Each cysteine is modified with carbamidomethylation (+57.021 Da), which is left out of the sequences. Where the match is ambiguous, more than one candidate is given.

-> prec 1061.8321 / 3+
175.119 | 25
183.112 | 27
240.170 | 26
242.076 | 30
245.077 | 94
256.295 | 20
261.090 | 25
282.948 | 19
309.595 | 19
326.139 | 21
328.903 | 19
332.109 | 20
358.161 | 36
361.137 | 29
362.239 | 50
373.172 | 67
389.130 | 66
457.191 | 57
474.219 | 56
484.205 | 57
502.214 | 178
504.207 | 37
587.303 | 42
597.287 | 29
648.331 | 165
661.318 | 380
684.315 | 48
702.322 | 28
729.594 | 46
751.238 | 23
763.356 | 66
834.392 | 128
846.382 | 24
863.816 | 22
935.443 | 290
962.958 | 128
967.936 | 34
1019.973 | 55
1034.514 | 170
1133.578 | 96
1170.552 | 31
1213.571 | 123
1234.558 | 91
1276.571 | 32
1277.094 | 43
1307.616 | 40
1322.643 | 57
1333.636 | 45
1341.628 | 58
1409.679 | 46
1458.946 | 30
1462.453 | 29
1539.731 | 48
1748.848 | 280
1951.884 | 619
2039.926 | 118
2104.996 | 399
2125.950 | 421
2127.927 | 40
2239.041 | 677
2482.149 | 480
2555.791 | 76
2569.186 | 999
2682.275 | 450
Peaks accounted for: 362.239: y3; 648.331: y6; 763.356: y7; 834.392: y8; 935.443: y9; 1034.514: y10; 1133.578: y11; 661.318: y13²⁺; 1539.731: y15; 1951.884: y19; 1019.973: y20²⁺; 2125.950: y21; 2239.041: y22; 2482.149: y25; 2569.186: y26; 2682.275: y27; 1341.628: y27²⁺; 389.130: b4; 502.214: b5; 702.322: b7; 846.382: b9; 373.172: y7-H2O²⁺; 967.936: y19-NH3²⁺; 1276.571: y26-NH3²⁺; 242.076: b3-H2O; 484.205: b5-H2O; 597.287: b6-H2O; 684.315: b7-H2O; 361.137: a4; 474.219: a5; 245.077: internal DE; 332.109: internal SDE; 358.161: internal DEL
Top candidate: GSDELLSGSVLSSPNSNMSGMVVTAN[+0.9840]GNDSKK
P(correct): 0.99
Modified residues: deamidation on N26
Error: +1.2 ppm
Explained intensity: 75%
Backbone bonds with an ion: 18 of 31
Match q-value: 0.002
Source protein: Polypyrimidine tract-binding protein 2 (Ptbp2, Q91Z31)
Organism: Mus musculus
Neutral mass: 3182.474 Da

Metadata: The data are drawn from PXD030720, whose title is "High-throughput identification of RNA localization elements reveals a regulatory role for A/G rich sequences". The sample analysed here came from Mus musculus. Sample details: material: RNA pull-down eluate from differentiated neuronal cell lysate; extract: desthiobiotinylated RNA affinity purification. The proteins had been digested by trypsin. Mass spectrometer used: Q Exactive HF. Peaks come from MaxQuant's processed lists, in which most multiply charged fragments are given as 1+.